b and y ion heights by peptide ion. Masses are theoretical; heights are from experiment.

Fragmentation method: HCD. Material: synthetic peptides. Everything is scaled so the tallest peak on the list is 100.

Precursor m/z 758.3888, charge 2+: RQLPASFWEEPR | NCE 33
{175.119, 13} (y1) | {272.172, 100} (y2) | {401.214, 13} (y3) | {800.441, 7} (b7) | {1115.563, 20} (b9)
{1118.526, 20} (y9) | {1231.611, 7} (y10) | {1244.606, 53} (b10) | {1359.669, 13} (y11)

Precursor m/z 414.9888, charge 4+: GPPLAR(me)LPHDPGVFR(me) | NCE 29
{155.081, 19} (b2) | {189.135, 7} (y1) | {295.176, 28} (y5^2) | {336.203, 7} (y2) | {352.690, 1} (y6^2)
{435.271, 5} (y3) | {469.746, 3} (y8^2) | {492.293, 17} (y4) | {501.625, 33} (y13^3) | {534.801, 2} (b10^2)
{589.346, 100} (y5) | {611.838, 1} (b12^2) | {646.865, 11} (y11^2) | {703.407, 10} (y12^2) | {704.373, 28} (y6)
{816.509, 1} (b8) | {841.432, 1} (y7) | {938.484, 1} (y8)

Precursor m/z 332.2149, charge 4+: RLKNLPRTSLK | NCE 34
{147.113, 62} (y1) | {209.143, 2} (b5^3) | {234.482, 5} (y6^3) | {256.669, 16} (b4^2) | {260.197, 11} (y2)
{270.192, 74} (b2) | {272.176, 2} (y7^3) | {293.528, 2} (b7^3) | {302.692, 6} (y5^2) | {310.191, 1} (y8^3)
{313.211, 4} (b5^2) | {327.210, 6} (b8^3) | {347.229, 7} (y3) | {351.219, 100} (y6^2) | {356.221, 3} (b9^3)
{398.287, 65} (b3) | {407.761, 14} (y7^2) | {439.788, 6} (b7^2) | {448.277, 9} (y4) | {464.782, 4} (y8^2)
{490.312, 5} (b8^2) | {512.330, 48} (b4) | {533.828, 10} (b9^2) | {604.378, 8} (y5) | {625.414, 3} (b5)
{701.430, 75} (y6) | {814.515, 4} (y7) | {928.557, 2} (y8)

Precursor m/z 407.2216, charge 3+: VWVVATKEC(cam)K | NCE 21
{147.113, 1} (y1) | {286.155, 27} (b2) | {307.143, 4} (y2) | {368.687, 6} (y6^2) | {385.223, 3} (b3)
{418.221, 16} (y7^2) | {436.186, 1} (y3) | {467.755, 100} (y8^2) | {560.795, 89} (y9^2) | {564.281, 2} (y4)
{665.329, 5} (y5) | {736.366, 19} (y6) | {835.434, 15} (y7) | {934.503, 1} (y8)

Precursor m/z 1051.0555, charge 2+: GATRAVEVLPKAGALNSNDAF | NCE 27
{386.215, 3} (b4) | {457.252, 2} (b5) | {556.320, 8} (b6) | {667.268, 4} (y6) | {685.363, 13} (b7)
{774.946, 10} (b16^2) | {780.352, 4} (y7) | {784.431, 27} (b8) | {818.462, 3} (b17^2) | {851.389, 1} (y8)
{875.484, 9} (b18^2) | {897.515, 100} (b9) | {908.411, 6} (y9) | {932.997, 63} (b19^2) | {968.516, 24} (b20^2)
{979.448, 8} (y10) | {987.026, 2} (y19^2) | {994.568, 4} (b10) | {1107.543, 3} (y11) | {1122.663, 16} (b11)
{1193.700, 14} (b12) | {1204.596, 41} (y12) | {1250.722, 4} (b13) | {1317.680, 9} (y13) | {1321.759, 6} (b14)
{1416.748, 3} (y14) | {1434.843, 6} (b15) | {1545.791, 2} (y15) | {1548.886, 1} (b16)

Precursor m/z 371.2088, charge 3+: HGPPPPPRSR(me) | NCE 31
{195.088, 87} (b2) | {243.627, 3} (b5^2) | {265.164, 1} (y4^2) | {292.140, 7} (b3) | {313.690, 20} (y5^2)
{362.217, 80} (y6^2) | {389.193, 18} (b4) | {410.743, 100} (y7^2) | {459.269, 36} (y8^2) | {487.780, 69} (y9^2)
{529.320, 6} (y4) | {626.373, 24} (y5) | {723.426, 58} (y6) | {820.479, 38} (y7)

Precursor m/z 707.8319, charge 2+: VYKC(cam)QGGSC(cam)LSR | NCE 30
{175.119, 3} (y1) | {262.151, 4} (y2) | {263.139, 6} (b2) | {391.234, 5} (b3) | {512.719, 5} (y9^2)
{535.266, 1} (y4) | {551.265, 14} (b4) | {576.766, 100} (y10^2) | {577.260, 29} (b10^2) | {622.298, 3} (y5)
{658.298, 38} (y11^2) | {679.319, 15} (y6) | {736.341, 38} (y7) | {864.399, 35} (y8) | {1024.430, 87} (y9)
{1152.525, 22} (y10) | {1153.513, 8} (b10)

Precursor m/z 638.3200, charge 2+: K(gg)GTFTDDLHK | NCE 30
{147.113, 33} (y1) | {284.172, 71} (y2) | {300.167, 67} (b2) | {397.256, 40} (y3) | {401.214, 30} (b3)
{512.283, 35} (y4) | {548.283, 26} (b4) | {565.267, 29} (b9^2) | {627.310, 22} (y5) | {728.357, 56} (y6)
{875.426, 74} (y7) | {879.384, 25} (b7) | {976.473, 92} (y8) | {992.468, 41} (b8) | {1033.495, 100} (y9)
{1129.527, 24} (b9)

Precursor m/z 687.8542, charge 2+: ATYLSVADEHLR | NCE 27
{173.092, 6} (b2) | {175.119, 7} (y1) | {288.203, 4} (y2) | {336.155, 26} (b3) | {420.222, 2} (y7^2)
{425.262, 6} (y3) | {449.239, 10} (b4) | {463.738, 8} (y8^2) | {520.280, 15} (y9^2) | {536.271, 6} (b5)
{554.305, 13} (y4) | {601.812, 25} (y10^2) | {635.340, 2} (b6) | {652.336, 6} (y11^2) | {669.331, 23} (y5)
{740.369, 57} (y6) | {821.404, 1} (b8) | {839.437, 34} (y7) | {926.469, 100} (y8) | {1039.553, 28} (y9)
{1087.505, 2} (b10) | {1200.589, 2} (b11) | {1202.616, 10} (y10)

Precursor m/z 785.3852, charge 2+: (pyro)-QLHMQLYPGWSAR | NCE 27
{175.119, 5} (y1) | {246.156, 2} (y2) | {333.188, 5} (y3) | {362.182, 43} (b3) | {493.223, 20} (b4)
{519.267, 2} (y4) | {576.289, 4} (y5) | {621.281, 41} (b5) | {673.342, 100} (y6) | {729.869, 1} (y12^2)
{734.365, 41} (b6) | {836.405, 41} (y7) | {897.429, 30} (b7) | {949.489, 26} (y8) | {1077.548, 29} (y9)
{1208.588, 19} (y10) | {1237.582, 2} (b10)